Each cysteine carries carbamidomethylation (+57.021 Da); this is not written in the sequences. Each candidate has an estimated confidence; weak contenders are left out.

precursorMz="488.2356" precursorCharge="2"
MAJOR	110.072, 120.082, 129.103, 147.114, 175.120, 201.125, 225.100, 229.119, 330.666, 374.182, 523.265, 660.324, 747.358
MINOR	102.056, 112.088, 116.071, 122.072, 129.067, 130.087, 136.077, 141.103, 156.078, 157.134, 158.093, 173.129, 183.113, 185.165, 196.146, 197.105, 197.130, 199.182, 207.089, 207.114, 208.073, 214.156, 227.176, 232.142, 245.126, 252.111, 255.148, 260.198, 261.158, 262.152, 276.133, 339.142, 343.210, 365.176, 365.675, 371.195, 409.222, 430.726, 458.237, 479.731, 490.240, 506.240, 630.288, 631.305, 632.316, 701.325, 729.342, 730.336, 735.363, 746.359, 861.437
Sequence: DLSHNFSR
Probability: 0.90
Other candidates: nothing close
Mods: none
Error: -0.4 ppm
Explained intensity: 66%
Protein: dynamin GTPase (MGM1, Q5AFB7)
Location: 539-546
Measured neutral mass: 974.457 Da
Peak identities: 175.120 y1 +R | 262.152 y2 +S | 409.222 y3 +F | 523.265 y4 +N | 660.324 y5 +H | 330.666 y5(2+) | 747.358 y6 +S | 374.182 y6(2+) | 430.726 y7(2+) +L | 229.119 b2 +DL | 158.093 y1-NH3 | 245.126 y2-NH3 | 506.240 y4-NH3 | 729.342 y6-H2O | 730.336 y6-NH3 | 365.176 y6-H2O(2+) | 201.125 a2 | 197.105 int(SH-CO) | 207.089 int(SH-H2O) | 225.100 int(SH) | 252.111 int(HN) | 339.142 int(SHN) | 110.072 Imm-H | 112.088 Imm-R-NH3 | 120.082 Imm-F

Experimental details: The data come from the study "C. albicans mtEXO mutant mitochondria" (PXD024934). Material from Candida albicans was analysed. Proteins were subjected to digestion with trypsin. Instrument: LTQ Orbitrap Elite (fragmentation by HCD).